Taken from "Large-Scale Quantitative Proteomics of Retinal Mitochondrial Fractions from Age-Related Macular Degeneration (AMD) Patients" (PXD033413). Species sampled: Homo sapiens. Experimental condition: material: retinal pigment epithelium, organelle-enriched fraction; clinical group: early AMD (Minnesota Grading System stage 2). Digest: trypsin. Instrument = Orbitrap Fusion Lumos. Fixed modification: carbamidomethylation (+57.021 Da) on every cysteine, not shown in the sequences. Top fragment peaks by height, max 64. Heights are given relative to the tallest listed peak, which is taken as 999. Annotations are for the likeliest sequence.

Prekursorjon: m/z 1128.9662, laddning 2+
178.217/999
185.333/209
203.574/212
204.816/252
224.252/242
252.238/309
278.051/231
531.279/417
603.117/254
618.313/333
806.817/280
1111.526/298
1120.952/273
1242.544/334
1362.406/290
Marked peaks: 531.279 y5, 618.313 y6, 1242.544 y11
Hits: {"GNHCEECKEGFYQSPDATK": "60%"}
Observed mass: 2255.918 Da